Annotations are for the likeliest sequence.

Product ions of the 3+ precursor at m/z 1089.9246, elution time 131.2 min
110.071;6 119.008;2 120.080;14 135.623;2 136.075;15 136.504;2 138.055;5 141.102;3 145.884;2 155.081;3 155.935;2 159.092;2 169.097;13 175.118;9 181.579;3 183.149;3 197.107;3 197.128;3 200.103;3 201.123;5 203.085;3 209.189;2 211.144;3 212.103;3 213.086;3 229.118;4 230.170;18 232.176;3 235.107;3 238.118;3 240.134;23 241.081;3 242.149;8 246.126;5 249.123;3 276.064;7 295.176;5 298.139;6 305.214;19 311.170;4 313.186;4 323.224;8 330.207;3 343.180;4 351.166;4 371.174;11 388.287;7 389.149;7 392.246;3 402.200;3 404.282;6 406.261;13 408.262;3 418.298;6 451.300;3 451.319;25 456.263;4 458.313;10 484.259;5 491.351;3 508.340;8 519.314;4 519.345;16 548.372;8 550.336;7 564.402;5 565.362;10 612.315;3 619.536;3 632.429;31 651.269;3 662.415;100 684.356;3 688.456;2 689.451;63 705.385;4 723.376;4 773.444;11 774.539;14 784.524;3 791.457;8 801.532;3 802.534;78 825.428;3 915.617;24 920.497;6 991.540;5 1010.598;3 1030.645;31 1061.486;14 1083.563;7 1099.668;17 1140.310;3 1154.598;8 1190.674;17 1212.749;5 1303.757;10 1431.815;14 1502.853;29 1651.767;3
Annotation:
* 136.075 = imm(Y)
* 141.102 = AP-CO internal
* 155.081 = PG internal
* 169.097 = AP internal
* 200.103 = QA internal
* 201.123 = ID-CO internal
* 203.085 = AM internal
* 212.103 = PGG internal
* 229.118 = ID internal
* 235.107 = AY internal
* 240.134 = APA internal
* 242.149 = IQ internal
* 276.064 = DC(cam) internal
* 305.214 = tag ion
* 311.170 = APAA internal
* 313.186 = IQA internal
* 371.174 = PAAM internal
* 389.149 = IDC(cam) internal
* 406.261 = b1
* 451.319 = y1
* 484.259 = PAAML internal
* 491.351 = a2
* 508.340 = y2
* 519.345 = b2
* 565.362 = y3
* 612.315 = PAAMLQ internal
* 632.429 = b3
* 662.415 = y4
* 689.451 = b4
* 773.444 = y5-H2O
* 774.539 = a5
* 784.524 = b5-H2O
* 791.457 = y5
* 802.534 = b5
* 915.617 = b6
* 920.497 = y6
* 1030.645 = b7
* 1083.563 = y7
* 1154.598 = y8
* 1190.674 = b8
* 1303.757 = b9
* 1431.815 = b10
* 1502.853 = b11
Likeliest peptide: (tmtpro)-TLLGIIDC(cam)IQAPAAMLQAYEEPGGK(tmtpro)
ID confidence: firm, 99%
Modifications: a TMTpro tag on the N-terminus, carbamidomethylation on C8 and a TMTpro tag on K25
Formula: C133[13C]14H241N31[15N]4O43S2
Precursor mass error: -0.6 ppm
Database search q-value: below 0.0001
From protein: Inositol 1,4,5-trisphosphate-gated calcium channel ITPR3 (Itpr3, P70227)
Observed mass: 3266.752 Da

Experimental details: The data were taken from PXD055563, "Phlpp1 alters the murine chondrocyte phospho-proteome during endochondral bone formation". Sample: Mus musculus. The sample: material: chondrocytes; extract: total protein (unenriched); fraction: 05. Digestion: trypsin. For these measurements the instrument was Orbitrap Fusion Lumos.